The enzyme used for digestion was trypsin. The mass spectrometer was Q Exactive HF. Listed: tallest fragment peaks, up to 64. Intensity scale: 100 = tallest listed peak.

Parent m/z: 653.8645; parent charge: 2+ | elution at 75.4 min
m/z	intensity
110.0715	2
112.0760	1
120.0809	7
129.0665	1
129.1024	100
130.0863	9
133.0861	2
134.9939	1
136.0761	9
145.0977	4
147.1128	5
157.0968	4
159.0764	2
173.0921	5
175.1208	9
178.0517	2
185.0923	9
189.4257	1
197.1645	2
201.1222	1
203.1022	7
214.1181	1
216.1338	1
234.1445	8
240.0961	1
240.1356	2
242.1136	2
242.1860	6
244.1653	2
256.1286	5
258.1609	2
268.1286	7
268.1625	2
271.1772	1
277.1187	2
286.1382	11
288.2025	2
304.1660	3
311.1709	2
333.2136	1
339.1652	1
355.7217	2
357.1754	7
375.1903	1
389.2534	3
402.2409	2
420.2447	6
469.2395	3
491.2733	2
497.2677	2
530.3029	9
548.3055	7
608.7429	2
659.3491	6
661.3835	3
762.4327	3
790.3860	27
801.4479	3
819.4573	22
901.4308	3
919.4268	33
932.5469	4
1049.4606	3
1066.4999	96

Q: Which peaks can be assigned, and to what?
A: {"129.1024": "y1-H2O", "130.0863": "y1-NH3", "147.1128": "y1", "185.0923": "b2-H2O", "203.1022": "b2", "216.1338": "y2-H2O", "234.1445": "y2", "286.1382": "b3-H2O", "333.2136": "y3", "357.1754": "b4-H2O", "375.1903": "b4", "402.2409": "y4-H2O", "420.2447": "y4", "491.2733": "y5", "548.3055": "y6", "661.3835": "y7", "762.4327": "y8", "801.4479": "y9-H2O", "819.4573": "y9", "932.5469": "y10"}

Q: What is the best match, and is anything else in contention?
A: TTTALGTLGASVSK (very strong)
Probably mixed in: IKFEMEQNLR, charge 2, m/z 654.34; its peaks: y1 175.1208, b2 242.1860, y2 288.2025, b3 389.2534, y4 530.3029, y5 659.3491, y6 790.3860, y7 919.4268, y8 1066.4999